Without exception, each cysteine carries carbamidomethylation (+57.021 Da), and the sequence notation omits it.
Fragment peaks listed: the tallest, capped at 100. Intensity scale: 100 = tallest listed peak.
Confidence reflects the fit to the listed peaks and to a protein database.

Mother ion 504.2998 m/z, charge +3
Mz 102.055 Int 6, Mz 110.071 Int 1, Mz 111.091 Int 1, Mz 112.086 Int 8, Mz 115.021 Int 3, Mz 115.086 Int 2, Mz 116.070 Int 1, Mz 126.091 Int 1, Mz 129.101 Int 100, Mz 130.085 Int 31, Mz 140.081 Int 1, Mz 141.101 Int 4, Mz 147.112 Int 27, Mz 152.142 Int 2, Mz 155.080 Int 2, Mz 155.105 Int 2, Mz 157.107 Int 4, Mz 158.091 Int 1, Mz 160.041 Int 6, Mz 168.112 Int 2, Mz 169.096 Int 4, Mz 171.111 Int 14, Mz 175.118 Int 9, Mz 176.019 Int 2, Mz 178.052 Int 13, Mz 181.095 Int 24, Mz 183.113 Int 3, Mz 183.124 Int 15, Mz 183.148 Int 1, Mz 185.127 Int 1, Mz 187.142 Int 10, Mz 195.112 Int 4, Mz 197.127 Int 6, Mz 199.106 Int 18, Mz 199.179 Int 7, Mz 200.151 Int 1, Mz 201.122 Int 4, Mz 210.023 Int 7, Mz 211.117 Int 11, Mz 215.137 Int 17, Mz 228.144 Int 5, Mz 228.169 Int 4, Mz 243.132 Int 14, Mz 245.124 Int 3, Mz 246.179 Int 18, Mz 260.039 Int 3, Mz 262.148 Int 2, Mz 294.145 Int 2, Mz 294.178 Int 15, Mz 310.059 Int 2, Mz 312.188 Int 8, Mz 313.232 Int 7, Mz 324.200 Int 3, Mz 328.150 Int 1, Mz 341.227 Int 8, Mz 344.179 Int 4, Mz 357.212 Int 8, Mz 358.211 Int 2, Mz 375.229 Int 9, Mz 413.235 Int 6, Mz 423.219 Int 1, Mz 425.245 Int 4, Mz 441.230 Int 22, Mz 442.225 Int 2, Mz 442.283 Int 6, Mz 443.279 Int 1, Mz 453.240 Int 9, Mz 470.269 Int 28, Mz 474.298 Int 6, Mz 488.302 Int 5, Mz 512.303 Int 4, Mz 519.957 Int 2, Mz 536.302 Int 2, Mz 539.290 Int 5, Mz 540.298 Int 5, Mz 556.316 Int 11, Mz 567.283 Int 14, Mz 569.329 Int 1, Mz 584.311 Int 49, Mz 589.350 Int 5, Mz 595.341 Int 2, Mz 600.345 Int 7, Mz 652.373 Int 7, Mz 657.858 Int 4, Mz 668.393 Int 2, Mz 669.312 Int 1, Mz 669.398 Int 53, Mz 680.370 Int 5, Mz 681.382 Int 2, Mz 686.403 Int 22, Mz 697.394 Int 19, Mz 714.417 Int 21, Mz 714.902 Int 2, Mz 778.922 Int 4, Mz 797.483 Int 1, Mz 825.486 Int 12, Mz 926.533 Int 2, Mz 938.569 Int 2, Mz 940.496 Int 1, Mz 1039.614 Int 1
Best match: RALENIKPTLEVK
How sure: 99%
Formula: C67H119N19O20
Monoisotopic mass: 1509.8879 Da
Precursor error: -6.8 ppm
Bond coverage: 10 of 12
From protein: Small ribosomal subunit protein uS7 (rspG, Q9L0K4)
Protein positions: 64-76
Order taken from the database: R1-A2, L10-E11
Peak identities:
* 147.11 = y1
* 246.18 = y2
* 488.30 = y4
* 589.35 = y5
* 686.40 = y6
* 228.14 = b2
* 341.23 = b3
* 470.27 = b4
* 584.31 = b5
* 697.39 = b6
* 825.49 = b7
* 129.10 = y1-H2O
* 130.09 = y1-NH3
* 228.17 = y2-H2O
* 357.21 = y3-H2O
* 668.39 = y6-H2O
* 211.12 = b2-NH3
* 324.20 = b3-NH3
* 453.24 = b4-NH3
* 567.28 = b5-NH3
* 680.37 = b6-NH3
* 200.15 = a2
* 313.23 = a3
* 556.32 = a5
* 669.40 = a6
* 171.11 = int. PT-CO
* 181.10 = int. PT-H2O
* 185.13 = int. AL
* 187.14 = int. TL-CO
* 197.13 = int. TL-H2O
* 199.11 = int. PT
* 215.14 = int. TL
* 243.13 = int. LE
* 294.18 = int. PTL-H2O
* 312.19 = int. PTL
* 344.18 = int. TLE
* 441.23 = int. PTLE
* 540.30 = int. PTLEV
* 102.06 = Imm-E
* 112.09 = Imm-R-NH3

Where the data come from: This one is from Streptomyces coelicolor A3(2). Sample details: strain: A3(2); material: 70S ribosome fraction; genotype: wild type; treatment: untreated. Digestion enzyme: trypsin. MS/MS on Q Exactive, fragmentation by HCD.